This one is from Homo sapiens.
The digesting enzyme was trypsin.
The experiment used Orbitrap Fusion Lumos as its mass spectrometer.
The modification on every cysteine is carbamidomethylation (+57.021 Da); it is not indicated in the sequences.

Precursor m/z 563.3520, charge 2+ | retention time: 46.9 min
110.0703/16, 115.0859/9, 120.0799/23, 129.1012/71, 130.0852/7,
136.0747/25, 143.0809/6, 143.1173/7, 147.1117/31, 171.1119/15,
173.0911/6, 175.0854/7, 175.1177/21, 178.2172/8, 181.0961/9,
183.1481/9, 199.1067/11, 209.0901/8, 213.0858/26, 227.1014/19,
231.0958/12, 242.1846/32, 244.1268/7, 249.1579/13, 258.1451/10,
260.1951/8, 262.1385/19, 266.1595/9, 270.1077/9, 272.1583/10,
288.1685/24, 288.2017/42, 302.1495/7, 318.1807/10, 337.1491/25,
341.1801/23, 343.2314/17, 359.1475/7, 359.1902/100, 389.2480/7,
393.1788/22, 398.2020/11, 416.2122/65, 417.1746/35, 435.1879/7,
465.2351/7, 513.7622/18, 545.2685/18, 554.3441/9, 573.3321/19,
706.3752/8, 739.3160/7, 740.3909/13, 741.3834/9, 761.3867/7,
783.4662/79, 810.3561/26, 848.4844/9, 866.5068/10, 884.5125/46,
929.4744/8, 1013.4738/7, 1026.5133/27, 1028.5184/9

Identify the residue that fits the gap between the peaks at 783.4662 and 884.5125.
Difference 101.0463, in line with threonine (T) (residue mass 101.0477).

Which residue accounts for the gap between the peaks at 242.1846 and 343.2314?
The residue mass of threonine (T) is 101.0477, which matches the gap of 101.0468.

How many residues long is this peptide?
Residues: 10.

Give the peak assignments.
y(1) = 175.1177; y(2) = 288.2017; y(5) = 573.3321; y(7) = 783.4662; y(8) = 884.5125; b(2) = 242.1846; b(3) = 343.2314; y(8)-H2O = 866.5068; precursor-H2O^2 = 554.3441

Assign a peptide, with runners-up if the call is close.
IKTPIPTSLR (98%)

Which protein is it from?
Large ribosomal subunit protein uL14m (MRPL14, Q6P1L8), residues 119 to 128.

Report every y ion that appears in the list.
y1, y2, y5, y7 and y8.

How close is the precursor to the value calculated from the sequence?
Calculated m/z: 563.3531; error: -2.0 ppm.

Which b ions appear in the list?
b2 and b3.